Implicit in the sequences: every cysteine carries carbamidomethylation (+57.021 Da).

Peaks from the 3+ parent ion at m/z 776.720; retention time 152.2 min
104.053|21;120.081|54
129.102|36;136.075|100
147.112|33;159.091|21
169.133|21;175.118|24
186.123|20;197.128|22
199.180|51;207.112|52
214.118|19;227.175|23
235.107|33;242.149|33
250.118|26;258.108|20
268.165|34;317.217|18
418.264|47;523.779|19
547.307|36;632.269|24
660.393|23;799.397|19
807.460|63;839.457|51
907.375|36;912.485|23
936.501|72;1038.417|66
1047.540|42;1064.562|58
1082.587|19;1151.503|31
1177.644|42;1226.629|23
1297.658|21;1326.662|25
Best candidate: NYEKDAEGMILQEFIETGLK (confidence 99%)
Mods: none | Formula: C103H162N24O35S | Monoisotopic mass: 2327.1355 Da | Intensity explained: 70% | Backbone bonds with an ion: 11 of 19 | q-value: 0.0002 | Order not fixed by the main ion series: N1-G8, G18-L19
Assigned peaks: 104.053 is imm M, 120.081 is imm F, 129.102 is y(1)-H2O, 136.075 is imm Y, 147.112 is y(1), 199.180 is int. IL-CO, 227.175 is int. IL, 242.149 is int. LQ, 250.118 is a(2), 258.108 is int. QE, 317.217 is y(3), 418.264 is y(4), 523.779 is y(9)-H2O(2+), 547.307 is y(5), 632.269 is b(5)-H2O, 660.393 is y(6), 807.460 is y(7), 907.375 is b(8), 936.501 is y(8), 1038.417 is b(9), 1047.540 is y(9)-NH3, 1064.562 is y(9), 1151.503 is b(10), 1177.644 is y(10)

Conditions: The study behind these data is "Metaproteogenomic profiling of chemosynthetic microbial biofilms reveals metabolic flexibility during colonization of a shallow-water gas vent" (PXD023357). Sample conditions: organism: microbial mat metagenome (Epsilon- and Gammaproteobacteria); material: filamentous microbial biofilm; setting: shallow-water marine gas vent, about 3 m depth; extract: total protein, Laemmli buffer and urea, in-gel trypsin digest; method: label-free nanoLC-MS/MS, C18, Q Exactive HF, data-dependent acquisition. The peptides come from proteins digested with trypsin.